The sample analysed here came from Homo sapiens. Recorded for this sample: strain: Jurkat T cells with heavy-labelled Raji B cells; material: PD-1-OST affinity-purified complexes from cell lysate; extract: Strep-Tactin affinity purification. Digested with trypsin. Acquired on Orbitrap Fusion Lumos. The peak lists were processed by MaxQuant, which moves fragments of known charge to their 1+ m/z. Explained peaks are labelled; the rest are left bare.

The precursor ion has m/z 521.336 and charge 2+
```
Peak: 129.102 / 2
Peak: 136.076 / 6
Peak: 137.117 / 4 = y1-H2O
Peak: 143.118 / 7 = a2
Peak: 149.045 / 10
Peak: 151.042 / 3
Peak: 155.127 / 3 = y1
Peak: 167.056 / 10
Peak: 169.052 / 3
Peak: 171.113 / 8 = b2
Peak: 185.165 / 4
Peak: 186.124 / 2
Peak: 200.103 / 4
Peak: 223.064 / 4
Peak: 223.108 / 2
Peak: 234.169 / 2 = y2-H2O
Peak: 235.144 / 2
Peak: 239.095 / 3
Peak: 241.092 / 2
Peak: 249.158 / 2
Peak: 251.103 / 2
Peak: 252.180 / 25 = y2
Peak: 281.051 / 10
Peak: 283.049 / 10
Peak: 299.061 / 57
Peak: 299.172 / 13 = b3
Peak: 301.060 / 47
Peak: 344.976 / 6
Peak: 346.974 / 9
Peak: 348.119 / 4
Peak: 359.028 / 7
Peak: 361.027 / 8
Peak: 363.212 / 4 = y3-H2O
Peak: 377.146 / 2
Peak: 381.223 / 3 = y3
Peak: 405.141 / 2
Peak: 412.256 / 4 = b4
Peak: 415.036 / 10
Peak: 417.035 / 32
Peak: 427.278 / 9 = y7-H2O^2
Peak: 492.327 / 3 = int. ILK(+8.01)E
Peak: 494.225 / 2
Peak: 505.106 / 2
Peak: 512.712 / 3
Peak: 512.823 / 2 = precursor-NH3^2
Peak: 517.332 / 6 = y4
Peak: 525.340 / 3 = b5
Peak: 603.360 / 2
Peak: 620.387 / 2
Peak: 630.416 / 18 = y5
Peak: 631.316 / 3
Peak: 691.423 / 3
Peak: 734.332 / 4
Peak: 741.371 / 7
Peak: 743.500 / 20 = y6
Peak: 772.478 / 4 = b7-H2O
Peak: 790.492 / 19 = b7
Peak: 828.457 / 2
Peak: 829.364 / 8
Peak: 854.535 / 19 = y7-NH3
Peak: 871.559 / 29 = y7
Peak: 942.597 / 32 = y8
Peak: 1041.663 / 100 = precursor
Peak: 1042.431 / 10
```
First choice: VAQILK(+8.01)EPK(+8.01)
Chance of being right: 0.99
Also possible: none close
Modified residues: a heavy SILAC label on K6 and a heavy SILAC label on K9; Chemical formula: C35[13C]12H84N8[15N]4O13; Matched intensity: 52%; Cleavages seen: 8 of 8; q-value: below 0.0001; Protein match: ATP synthase peripheral stalk subunit OSCP, mitochondrial (ATP5PO, P48047); Protein positions: 65-73